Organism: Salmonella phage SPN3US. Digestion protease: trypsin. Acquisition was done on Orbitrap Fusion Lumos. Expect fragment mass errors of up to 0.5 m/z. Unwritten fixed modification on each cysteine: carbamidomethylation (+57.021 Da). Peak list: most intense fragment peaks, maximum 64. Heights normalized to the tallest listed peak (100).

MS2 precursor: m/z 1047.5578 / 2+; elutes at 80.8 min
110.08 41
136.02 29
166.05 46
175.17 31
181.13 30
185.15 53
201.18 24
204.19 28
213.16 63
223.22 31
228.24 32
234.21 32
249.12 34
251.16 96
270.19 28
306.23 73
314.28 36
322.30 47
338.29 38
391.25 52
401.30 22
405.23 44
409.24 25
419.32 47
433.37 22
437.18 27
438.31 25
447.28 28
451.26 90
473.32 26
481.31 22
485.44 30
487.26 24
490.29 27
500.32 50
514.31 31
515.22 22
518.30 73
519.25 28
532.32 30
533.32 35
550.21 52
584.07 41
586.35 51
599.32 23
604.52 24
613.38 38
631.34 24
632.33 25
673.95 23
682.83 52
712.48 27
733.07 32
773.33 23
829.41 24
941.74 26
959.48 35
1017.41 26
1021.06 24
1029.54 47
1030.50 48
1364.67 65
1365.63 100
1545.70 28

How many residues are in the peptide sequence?
It has 19 residues.

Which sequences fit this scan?
LVTFGIVPTHAETGYGYIR [secure]

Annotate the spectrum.
451.26 -> y3; 518.30 -> b5; 1364.67 -> y12; 213.16 -> b2; 185.15 -> a2; 682.83 -> y12²⁺; 500.32 -> b5-H2O; 1029.54 -> y9; 110.08 -> Imm-H; 584.07 -> y10²⁺; 613.38 -> b6-H2O; 314.28 -> b3; 533.32 -> b10²⁺; 175.17 -> y1; 136.02 -> Imm-Y; 519.25 -> b5+i; 270.19 -> y2-H2O; 490.29 -> a5 or y4-H2O; 712.48 -> b7-H2O; 941.74 -> y17²⁺; 829.41 -> y7; 631.34 -> b6; 673.95 -> y12-H2O²⁺; 433.37 -> a4 or y3-H2O